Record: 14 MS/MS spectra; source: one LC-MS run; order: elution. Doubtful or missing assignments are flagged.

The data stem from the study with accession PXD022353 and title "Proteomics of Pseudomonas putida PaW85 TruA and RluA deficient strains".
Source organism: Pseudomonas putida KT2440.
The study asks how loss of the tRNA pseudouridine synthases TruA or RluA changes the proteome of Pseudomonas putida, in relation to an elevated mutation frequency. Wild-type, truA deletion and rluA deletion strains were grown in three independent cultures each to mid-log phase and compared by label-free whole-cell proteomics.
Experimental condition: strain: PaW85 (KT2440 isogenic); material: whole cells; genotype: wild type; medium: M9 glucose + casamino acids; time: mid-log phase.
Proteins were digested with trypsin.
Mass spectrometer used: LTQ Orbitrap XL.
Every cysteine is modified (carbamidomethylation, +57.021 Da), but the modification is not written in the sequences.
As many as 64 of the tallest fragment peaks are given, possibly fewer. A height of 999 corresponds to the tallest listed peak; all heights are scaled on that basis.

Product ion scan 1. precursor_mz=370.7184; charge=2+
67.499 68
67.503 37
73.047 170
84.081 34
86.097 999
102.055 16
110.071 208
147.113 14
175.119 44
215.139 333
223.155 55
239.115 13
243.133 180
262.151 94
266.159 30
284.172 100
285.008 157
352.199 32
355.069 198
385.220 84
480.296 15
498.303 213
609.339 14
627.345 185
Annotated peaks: none
First choice: not identified

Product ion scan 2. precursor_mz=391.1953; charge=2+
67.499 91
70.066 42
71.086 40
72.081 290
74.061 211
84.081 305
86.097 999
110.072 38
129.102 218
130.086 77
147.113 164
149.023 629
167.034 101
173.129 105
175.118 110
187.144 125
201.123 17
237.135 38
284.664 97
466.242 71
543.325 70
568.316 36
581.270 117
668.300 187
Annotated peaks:
175.12: y1 +R
466.24: y4 +GYA
581.27: y5 +D
668.30: y6 +S
201.12: b2 +LS
173.13: a2
86.10: imm(L/I)
First choice: LSDGYAR 0.80

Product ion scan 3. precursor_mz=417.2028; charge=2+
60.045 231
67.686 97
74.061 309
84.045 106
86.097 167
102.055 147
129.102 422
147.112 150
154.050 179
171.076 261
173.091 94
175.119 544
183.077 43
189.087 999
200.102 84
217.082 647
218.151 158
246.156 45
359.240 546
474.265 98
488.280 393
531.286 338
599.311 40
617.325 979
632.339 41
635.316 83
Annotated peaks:
175.12: y1 +R
359.24: y3 +AI
488.28: y4 +E
617.33: y5 +E
217.08: b2 +SE
599.31: y5-H2O
60.05: a1
189.09: a2
84.05: imm(E-H2O)
86.10: imm(L/I)
102.06: imm(E)
First choice: SEEEAIR 0.80

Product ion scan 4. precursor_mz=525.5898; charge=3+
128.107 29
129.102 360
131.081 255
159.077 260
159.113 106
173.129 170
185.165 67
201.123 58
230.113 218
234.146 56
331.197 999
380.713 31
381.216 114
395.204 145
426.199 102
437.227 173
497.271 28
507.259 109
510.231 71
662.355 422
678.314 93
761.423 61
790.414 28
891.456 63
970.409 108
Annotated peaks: none
First choice: not identified

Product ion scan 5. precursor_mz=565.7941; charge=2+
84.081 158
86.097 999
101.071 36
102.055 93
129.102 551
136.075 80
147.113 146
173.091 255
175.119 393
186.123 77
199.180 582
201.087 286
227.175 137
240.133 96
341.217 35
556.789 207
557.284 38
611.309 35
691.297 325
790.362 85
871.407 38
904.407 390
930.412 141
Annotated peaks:
175.12: y1 +R
691.30: y6
790.36: y7 +V
904.41: y8 +N
227.18: b2 +LL
341.22: b3 +N
199.18: a2
556.79: precursor-H2O²⁺
557.28: precursor-NH3²⁺
86.10: imm(L/I)
101.07: imm(Q)
First choice: LLNVDDSQAR 0.75

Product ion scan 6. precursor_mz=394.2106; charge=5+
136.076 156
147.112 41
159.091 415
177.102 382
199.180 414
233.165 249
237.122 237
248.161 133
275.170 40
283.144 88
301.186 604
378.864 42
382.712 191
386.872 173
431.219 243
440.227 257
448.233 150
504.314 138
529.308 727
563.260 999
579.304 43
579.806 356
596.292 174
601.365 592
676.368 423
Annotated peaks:
147.11: y1 +K
275.17: y3 +GA
504.31: y5 +TK
601.37: y6 +P
301.19: y6²⁺
596.29: b6
440.23: b9²⁺ +PVS
579.30: y11-H2O²⁺
431.22: b9-H2O²⁺
159.09: imm(W)
First choice: TSGGRHPVSPWGFPTKGAK 0.90
Elemental formula: C89H135N27O24
Theoretical neutral mass: 1966.0173 Da
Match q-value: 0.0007
Taxon: Pseudomonas putida

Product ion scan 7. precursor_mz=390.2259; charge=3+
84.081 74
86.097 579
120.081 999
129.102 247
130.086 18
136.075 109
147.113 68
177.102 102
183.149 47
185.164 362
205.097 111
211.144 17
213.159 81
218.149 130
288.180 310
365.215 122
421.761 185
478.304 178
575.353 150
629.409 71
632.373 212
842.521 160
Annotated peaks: none
First choice: no reliable match

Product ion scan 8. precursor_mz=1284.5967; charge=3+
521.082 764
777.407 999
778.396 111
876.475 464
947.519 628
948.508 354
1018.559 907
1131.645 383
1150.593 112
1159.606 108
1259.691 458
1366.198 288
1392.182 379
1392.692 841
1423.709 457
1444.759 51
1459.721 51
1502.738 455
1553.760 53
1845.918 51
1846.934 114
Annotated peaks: none
First choice: unknown

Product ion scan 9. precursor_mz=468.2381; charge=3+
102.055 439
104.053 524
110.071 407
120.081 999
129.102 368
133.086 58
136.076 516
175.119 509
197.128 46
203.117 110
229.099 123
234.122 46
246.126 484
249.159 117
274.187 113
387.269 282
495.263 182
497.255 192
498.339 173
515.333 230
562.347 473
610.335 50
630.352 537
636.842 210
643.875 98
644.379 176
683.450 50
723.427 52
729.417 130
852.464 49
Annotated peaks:
175.12: y1 +R
274.19: y2 +V
387.27: y3 +L
515.33: y4 +Q
630.35: y5 +D
729.42: y6 +V
102.06: imm(E)
104.05: imm(M)
First choice: MDLNAEVDQLVR 0.98
Elemental formula: C58H99N17O21S
Theoretical neutral mass: 1401.6922 Da
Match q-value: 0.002
Taxon: Pseudomonas putida

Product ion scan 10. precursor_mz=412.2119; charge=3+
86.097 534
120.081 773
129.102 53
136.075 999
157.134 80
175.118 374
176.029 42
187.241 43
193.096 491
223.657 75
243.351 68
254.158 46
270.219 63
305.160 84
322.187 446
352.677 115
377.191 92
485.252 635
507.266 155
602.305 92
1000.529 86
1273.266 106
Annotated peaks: none
First choice: no reliable match

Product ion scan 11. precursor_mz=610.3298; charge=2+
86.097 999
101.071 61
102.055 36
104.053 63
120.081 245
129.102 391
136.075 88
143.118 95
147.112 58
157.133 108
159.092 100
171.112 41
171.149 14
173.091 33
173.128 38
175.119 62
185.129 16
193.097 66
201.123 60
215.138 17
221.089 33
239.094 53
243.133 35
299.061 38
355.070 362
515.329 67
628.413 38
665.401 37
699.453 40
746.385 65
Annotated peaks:
175.12: y1 +R
746.39: y5
171.11: b2 +GL
143.12: a2
86.10: imm(L/I)
120.08: imm(F)
159.09: imm(W)
First choice: GLFRPKCWR 0.30

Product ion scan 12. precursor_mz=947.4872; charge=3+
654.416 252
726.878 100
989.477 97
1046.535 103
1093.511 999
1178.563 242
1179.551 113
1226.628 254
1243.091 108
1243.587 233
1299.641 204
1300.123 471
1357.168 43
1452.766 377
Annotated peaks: none
First choice: unassigned

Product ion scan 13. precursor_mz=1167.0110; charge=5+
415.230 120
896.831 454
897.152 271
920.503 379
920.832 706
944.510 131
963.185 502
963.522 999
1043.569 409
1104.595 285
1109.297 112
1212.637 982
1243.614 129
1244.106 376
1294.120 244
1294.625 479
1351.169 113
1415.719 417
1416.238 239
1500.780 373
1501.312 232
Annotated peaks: none
First choice: unidentified

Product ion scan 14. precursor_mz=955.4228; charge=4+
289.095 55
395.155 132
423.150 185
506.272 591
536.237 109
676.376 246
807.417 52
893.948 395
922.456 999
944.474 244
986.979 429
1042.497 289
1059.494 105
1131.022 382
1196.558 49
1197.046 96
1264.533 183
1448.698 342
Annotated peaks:
506.27: y4
676.38: y6 +GL
807.42: y7 +M
944.47: y8 +H
1059.49: y9 +D
1448.70: y12 +FEL
893.95: y16²⁺
922.46: y17²⁺ +G
986.98: y18²⁺ +E
1131.02: y20²⁺ +CQ
1196.56: y21²⁺ +M
423.15: b4
536.24: b5 +I
1264.53: b12
395.16: a4
289.10: int. CQ
First choice: GSDYIGDQDAIEYMCQEGPAAVFELDHMGLPFSR 0.90
Elemental formula: C166H244N42O56S3
Theoretical neutral mass: 3817.6698 Da
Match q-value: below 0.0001
Taxon: Pseudomonas putida